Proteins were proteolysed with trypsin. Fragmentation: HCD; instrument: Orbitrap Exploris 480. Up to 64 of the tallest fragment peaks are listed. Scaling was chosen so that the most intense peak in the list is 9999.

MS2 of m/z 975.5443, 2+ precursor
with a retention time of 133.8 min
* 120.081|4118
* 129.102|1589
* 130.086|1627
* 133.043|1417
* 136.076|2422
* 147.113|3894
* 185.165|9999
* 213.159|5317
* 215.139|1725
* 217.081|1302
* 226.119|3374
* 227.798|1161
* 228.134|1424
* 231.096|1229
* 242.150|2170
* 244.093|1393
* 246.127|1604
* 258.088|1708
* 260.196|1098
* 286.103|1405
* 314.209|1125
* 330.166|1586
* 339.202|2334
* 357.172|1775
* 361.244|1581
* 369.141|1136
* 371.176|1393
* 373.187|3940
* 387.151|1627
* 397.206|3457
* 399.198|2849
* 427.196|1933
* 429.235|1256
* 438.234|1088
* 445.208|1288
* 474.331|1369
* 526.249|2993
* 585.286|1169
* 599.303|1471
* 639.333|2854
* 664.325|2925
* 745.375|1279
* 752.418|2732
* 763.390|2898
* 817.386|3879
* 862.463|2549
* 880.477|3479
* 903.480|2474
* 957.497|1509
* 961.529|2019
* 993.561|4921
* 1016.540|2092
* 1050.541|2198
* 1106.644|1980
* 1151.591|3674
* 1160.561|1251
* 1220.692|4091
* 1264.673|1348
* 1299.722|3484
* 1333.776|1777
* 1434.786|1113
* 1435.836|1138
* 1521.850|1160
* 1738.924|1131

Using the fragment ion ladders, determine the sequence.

The uncharged mass of the precursor at m/z 975.5443 (2+) is 1949.074 Da.

y series | from C-terminus | start H2O + H+ (19.018):
y1 147.113: +128.095 = K
y3 397.206: +250.093 = possibly S + Y (order not shown)
y4 526.249: +129.043 = E
y5 639.333: +113.084 = L/I
y6 752.418: +113.085 = L/I
y7 880.477: +128.059 = Q
y8 993.561: +113.084 = L/I
y9 1106.644: +113.083 = L/I
y10 1220.692: +114.048 = N
y11 1333.776: +113.084 = L/I
y13 1521.850: +188.074 = possibly G + M, or S + T (order not shown)
End of the y ladder to MH+: 428.23 = an open gap

We read the b series from the N-terminus, starting from a proton (1.007):
b2 213.159: +212.152 = possibly L/I + V (order not shown)
b3 314.209: +101.050 = T
b4 429.235: +115.026 = D

So far the sequence reads [212.152 Da]TD[188.074 Da]LNLLQLLE[250.093 Da]K, with masses in place of the unread parts. Each L may be isoleucine.

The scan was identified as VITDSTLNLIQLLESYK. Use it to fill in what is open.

Gap 212.152 -> VI (212.152)
Gap 188.074 -> ST (188.080)
Gap 250.093 -> SY (250.095)
Calculated mass 1949.072 Da; observed 1949.074 Da.

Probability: 99%
Annotated peaks:
mz,ion
129.102,y1-18
130.086,y1-17
136.076,immonium Y
147.113,y1
185.165,a2
213.159,b2
215.139,int(IT)
217.081,int(TD)
228.134,int(LN)
242.150,int(IQ)
314.209,b3
330.166,int(ITD)
397.206,y3
429.235,b4
526.249,y4
599.303,b6-18
639.333,y5
752.418,y6
862.463,y7-18
880.477,y7
993.561,y8
1106.644,y9
1220.692,y10
1333.776,y11
1521.850,y13
Apparently also in the isolation window: EPAFPFQPGSITEVC(cam)ITFDQADLTIK, charge 3, m/z 975.48; its peaks: y2 260.196, y3 361.244, b4 445.208, y4 474.331, b7 817.386, y8 903.480, y9 1050.541, y10 1151.591, y11 1264.673